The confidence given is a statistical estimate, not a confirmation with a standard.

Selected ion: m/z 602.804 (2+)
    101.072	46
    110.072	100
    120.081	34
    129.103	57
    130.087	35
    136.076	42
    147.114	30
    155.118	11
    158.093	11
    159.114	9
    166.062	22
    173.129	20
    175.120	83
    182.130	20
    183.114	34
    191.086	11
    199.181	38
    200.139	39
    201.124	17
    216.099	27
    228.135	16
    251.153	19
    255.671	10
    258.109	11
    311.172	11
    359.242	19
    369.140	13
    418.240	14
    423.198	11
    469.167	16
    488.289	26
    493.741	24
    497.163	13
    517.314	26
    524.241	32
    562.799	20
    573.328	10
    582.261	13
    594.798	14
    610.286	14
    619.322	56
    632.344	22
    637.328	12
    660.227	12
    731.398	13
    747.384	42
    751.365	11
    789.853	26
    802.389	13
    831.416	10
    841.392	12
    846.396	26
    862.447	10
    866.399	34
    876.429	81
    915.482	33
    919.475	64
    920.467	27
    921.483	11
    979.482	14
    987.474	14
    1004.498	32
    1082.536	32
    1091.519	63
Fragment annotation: 101.07 = imm. Q, 158.09 = y1-NH3, 173.13 = a2, 175.12 = y1, 183.11 = b2-H2O, 201.12 = b2, 311.17 = b3-H2O, 359.24 = y3, 488.29 = y4, 493.74 = y8-H2O^2+, 619.32 = y5, 747.38 = y6, 876.43 = y7, 1004.50 = y8, 1091.52 = y9
Rank 1: ISQEQMEALR
Estimated confidence: high, 99%
Elemental formula: C49H85N15O18S
Calculated monoisotopic mass: 1203.5918 Da
Explained intensity: 34%
Bond coverage: 8 of 9
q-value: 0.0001
Organism: Saccharomyces cerevisiae
Measured neutral mass: 1203.593 Da
Residues the ladder does not order: A8-L9

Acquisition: Sample source (organism): Saccharomyces cerevisiae. Recorded for this sample: material: mitochondria; genotype: fmp40 deletion; method: Orbitrap Exploris 480, DDA positive mode. enzyme=trypsin. Peptide fragmentation: HCD.